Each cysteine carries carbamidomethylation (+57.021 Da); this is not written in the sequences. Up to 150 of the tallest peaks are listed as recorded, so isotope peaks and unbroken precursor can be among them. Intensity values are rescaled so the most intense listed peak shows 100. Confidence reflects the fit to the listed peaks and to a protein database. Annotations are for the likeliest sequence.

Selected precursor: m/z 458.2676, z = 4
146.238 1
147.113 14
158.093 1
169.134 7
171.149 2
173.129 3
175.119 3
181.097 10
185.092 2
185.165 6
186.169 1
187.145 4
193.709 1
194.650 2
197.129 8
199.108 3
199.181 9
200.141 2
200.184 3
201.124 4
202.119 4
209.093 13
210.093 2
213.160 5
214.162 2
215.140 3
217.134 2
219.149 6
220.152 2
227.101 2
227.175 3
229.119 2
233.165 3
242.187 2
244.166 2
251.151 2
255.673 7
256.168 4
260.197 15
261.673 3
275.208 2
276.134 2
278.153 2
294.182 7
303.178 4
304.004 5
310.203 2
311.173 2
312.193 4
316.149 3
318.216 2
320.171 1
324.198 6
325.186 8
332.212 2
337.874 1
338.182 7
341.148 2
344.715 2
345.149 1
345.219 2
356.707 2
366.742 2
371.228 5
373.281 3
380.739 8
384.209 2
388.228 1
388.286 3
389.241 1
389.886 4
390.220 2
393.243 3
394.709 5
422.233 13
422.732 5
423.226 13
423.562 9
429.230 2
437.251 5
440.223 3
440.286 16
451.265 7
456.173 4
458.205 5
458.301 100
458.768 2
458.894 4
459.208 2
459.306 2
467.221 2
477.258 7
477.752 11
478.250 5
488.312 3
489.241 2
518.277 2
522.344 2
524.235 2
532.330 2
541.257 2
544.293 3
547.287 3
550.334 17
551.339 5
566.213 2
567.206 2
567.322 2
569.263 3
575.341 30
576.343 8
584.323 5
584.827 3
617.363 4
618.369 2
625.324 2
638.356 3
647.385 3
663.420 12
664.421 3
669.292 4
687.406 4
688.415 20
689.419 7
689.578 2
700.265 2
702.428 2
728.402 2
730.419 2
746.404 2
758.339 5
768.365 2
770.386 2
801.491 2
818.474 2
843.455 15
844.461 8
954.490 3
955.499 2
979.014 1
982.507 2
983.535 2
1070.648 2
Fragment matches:
m/z 147.113: y1
m/z 275.208: y2
m/z 194.650: y3++
m/z 617.363: y5
m/z 746.404: y6
m/z 843.455: y7
m/z 422.233: y7++
m/z 584.323: y10++
m/z 389.886: y10+++
m/z 201.124: b2
m/z 338.182: b3
m/z 451.265: b4
m/z 550.334: b5
m/z 663.420: b6
m/z 332.212: b6++
m/z 380.739: b7++
m/z 954.490: y8-NH3
m/z 477.258: y8-H2O++
m/z 477.752: y8-NH3++
m/z 320.171: b3-H2O
m/z 217.134: b4-H2O++
m/z 532.330: b5-H2O
m/z 173.129: a2
m/z 522.344: a5
m/z 325.186: int PVQ
m/z 341.148: int PEN
m/z 437.251: int SHLV
m/z 456.173: int PEND
m/z 390.220: y10+++ 13C
m/z 422.732: y7++ 13C
m/z 478.250: y8-NH3++ 13C
m/z 551.339: b5 13C
m/z 584.827: y10++ 13C
m/z 618.369: y5 13C
m/z 664.421: b6 13C
m/z 844.461: y7 13C
m/z 955.499: y8-NH3 13C
Assignment: ISHLVLPVQPENDLKK, high, 99%
Mass error: +0.1 ppm
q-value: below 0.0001
Source protein: Torsin-1A-interacting protein 1 (TOR1AIP1, F1N4E5)
Protein positions: 581-596
Taxon: Bos taurus
Residues whose order the peaks leave open: I1-S2, V8-Q9, N12-D13

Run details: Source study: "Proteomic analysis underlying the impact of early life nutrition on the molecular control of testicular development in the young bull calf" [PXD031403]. Sample species: Bos taurus. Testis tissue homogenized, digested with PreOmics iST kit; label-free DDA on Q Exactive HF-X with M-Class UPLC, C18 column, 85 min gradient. Experimental condition: material: testes parenchyma. Cleavage enzyme: trypsin. Which fragmentation method? HCD.